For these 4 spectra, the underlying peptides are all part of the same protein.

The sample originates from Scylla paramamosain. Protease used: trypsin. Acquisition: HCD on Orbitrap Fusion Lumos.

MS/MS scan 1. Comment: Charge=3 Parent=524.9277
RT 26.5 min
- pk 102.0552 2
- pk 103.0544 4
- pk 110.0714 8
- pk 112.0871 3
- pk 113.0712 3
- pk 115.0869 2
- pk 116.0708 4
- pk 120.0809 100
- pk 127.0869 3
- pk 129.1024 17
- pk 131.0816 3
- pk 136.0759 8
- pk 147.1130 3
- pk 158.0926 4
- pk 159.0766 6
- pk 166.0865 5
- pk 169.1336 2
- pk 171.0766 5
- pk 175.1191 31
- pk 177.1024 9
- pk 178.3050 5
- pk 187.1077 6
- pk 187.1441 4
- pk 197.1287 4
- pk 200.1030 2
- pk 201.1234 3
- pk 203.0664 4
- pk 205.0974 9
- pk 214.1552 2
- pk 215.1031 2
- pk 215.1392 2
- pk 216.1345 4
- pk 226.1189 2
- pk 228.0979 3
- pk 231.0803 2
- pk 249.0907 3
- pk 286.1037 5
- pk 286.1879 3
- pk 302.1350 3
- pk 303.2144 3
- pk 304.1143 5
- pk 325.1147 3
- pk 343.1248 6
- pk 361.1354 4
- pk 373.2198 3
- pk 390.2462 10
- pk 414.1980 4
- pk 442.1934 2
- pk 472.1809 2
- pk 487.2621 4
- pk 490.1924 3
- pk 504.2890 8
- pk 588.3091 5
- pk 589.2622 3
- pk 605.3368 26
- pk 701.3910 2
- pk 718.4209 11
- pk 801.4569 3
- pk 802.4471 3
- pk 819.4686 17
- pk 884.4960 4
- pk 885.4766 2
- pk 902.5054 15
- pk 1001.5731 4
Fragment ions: 175.1191 y1, 303.2144 y2, 390.2462 y3, 504.2890 y4, 605.3368 y5, 718.4209 y6, 819.4686 y7, 205.0974 b2, 158.0926 y1-NH3, 286.1879 y2-NH3, 373.2198 y3-NH3, 487.2621 y4-NH3, 588.3091 y5-NH3, 701.3910 y6-NH3, 801.4569 y7-H2O, 802.4471 y7-NH3, 902.5054 y8-CH4SO, 1001.5731 y9-CH4SO, 490.1924 b5-H2O, 589.2622 b6-H2O, 177.1024 a2, 131.0816 internal-GT-CO, 159.0766 internal-GT, 187.1077 internal-DV-CO, 187.1441 internal-TL-CO, 197.1287 internal-TL-H2O, 203.0664 internal-SD, 215.1031 internal-DV, 215.1392 internal-TL, 216.1345 internal-SK, 231.0803 internal-M[Oxidation]T-H2O, 249.0907 internal-M[Oxidation]T, 286.1037 internal-TSD-H2O, 302.1350 internal-SDV, 304.1143 internal-TSD, 361.1354 internal-GTSD, 112.0871 Imm-R-NH3, 120.0809 Imm-F
Call: FGTSDVM[Oxidation]TLTNSKR
P(correct): 99%
Not ruled out: nothing close

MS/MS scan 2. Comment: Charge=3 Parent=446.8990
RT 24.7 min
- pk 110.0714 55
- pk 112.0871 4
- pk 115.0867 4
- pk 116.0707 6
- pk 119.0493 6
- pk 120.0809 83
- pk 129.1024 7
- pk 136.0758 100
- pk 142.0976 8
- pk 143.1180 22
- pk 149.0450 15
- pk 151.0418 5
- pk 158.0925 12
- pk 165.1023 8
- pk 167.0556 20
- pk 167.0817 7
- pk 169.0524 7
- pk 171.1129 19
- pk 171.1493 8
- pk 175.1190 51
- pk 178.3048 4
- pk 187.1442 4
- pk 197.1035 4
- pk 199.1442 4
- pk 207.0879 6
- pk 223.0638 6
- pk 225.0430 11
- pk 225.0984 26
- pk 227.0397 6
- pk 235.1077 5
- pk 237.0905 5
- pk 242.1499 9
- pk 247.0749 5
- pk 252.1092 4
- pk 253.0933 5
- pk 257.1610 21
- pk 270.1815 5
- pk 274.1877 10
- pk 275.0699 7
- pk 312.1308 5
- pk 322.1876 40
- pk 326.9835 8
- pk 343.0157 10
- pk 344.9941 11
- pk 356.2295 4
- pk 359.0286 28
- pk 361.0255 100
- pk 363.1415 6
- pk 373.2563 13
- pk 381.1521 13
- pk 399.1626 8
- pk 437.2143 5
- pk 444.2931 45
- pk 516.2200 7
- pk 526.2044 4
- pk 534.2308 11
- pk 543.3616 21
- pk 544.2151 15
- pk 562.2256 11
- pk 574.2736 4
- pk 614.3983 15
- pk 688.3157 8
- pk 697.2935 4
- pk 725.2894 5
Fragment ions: 175.1190 y1, 274.1877 y2, 373.2563 y3, 444.2931 y4, 543.3616 y5, 614.3983 y6, 225.0984 b2, 312.1308 b3, 399.1626 b4, 562.2256 b5, 725.2894 b6, 158.0925 y1-NH3, 257.1610 y2-NH3, 356.2295 y3-NH3, 207.0879 b2-H2O, 381.1521 b4-H2O, 544.2151 b5-H2O, 197.1035 a2, 534.2308 a5, 697.2935 a6, 143.1180 internal-AV-CO, 171.1129 internal-AV, 171.1493 internal-VV-CO, 199.1442 internal-VV, 235.1077 internal-YA, 242.1499 internal-AVA, 270.1815 internal-VAV, 110.0714 Imm-H, 112.0871 Imm-R-NH3, 136.0758 Imm-Y
Call: HSSSYYAVAVVR
P(correct): 99%
Not ruled out: nothing close

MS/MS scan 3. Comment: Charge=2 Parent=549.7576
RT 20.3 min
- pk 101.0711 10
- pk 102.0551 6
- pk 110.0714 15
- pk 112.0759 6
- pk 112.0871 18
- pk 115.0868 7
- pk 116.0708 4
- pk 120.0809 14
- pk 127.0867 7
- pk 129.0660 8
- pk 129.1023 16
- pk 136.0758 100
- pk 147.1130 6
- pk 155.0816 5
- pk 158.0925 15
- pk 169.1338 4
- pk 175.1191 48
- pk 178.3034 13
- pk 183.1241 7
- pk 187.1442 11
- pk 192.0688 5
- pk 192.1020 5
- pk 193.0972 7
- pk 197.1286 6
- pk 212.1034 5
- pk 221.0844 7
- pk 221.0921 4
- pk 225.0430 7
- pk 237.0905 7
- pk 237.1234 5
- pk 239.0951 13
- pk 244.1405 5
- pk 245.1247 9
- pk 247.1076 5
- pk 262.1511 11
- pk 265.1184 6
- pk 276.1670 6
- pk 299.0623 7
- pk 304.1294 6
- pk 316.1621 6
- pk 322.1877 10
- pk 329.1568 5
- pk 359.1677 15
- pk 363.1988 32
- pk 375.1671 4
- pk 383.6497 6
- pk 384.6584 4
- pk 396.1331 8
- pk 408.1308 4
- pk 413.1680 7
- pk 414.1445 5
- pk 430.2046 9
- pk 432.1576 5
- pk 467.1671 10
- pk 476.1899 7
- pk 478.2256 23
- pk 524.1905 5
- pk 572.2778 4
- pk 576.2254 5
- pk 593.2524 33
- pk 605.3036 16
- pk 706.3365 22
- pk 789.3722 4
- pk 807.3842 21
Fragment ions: 175.1191 y1, 262.1511 y2, 363.1988 y3, 478.2256 y4, 593.2524 y5, 706.3365 y6, 807.3842 y7, 129.0660 b2, 158.0925 y1-NH3, 244.1405 y2-H2O, 245.1247 y2-NH3, 576.2254 y5-NH3, 789.3722 y7-H2O, 375.1671 b4-H2O, 101.0711 a2, 193.0972 internal-GY-CO, 221.0921 internal-GY, 237.1234 internal-YT-CO, 247.1076 internal-YT-H2O, 265.1184 internal-YT, 112.0871 Imm-R-NH3, 136.0758 Imm-Y
Call: AGYTIDDTSR
P(correct): 99%
Not ruled out: nothing close

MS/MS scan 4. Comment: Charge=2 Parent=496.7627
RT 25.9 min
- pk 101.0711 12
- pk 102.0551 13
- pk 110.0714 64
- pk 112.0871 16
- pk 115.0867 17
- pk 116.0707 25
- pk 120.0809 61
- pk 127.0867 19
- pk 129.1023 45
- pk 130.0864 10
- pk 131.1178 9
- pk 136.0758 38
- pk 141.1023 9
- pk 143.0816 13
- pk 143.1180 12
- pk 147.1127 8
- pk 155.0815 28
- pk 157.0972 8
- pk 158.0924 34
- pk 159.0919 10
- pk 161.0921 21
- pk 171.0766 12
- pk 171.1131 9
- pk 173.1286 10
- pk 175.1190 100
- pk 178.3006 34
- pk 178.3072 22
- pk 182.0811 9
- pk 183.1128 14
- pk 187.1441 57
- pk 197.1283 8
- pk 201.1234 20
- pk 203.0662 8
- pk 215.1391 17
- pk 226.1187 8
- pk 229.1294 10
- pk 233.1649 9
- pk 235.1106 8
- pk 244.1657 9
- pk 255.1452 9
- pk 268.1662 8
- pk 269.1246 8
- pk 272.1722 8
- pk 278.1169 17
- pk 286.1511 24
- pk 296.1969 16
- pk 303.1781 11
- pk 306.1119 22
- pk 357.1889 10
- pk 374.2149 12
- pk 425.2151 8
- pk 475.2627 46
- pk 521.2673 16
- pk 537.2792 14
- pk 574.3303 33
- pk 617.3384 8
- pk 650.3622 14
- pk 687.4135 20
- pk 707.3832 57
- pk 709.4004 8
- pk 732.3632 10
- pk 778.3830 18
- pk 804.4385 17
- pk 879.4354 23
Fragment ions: 175.1190 y1, 537.2792 y4, 650.3622 y5, 707.3832 y6, 804.4385 y7, 158.0924 y1-NH3, 171.0766 b2-H2O, 161.0921 a2, 268.1662 internal-PGL, 112.0871 Imm-R-NH3, 120.0809 Imm-F
Call: TSPGLNTFR
P(correct): 99%
Not ruled out: nothing close

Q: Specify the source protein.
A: Transferrin-like domain-containing protein (O3P69_000894, A0AAW0UVA1).

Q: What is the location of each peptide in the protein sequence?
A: AGYTIDDTSR (378-387), HSSSYYAVAVVR (474-485), TSPGLNTFR (688-696), FGTSDVMTLTNSKR (1131-1144).

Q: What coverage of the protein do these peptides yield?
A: 3% coverage, from 45 of 1377 residues.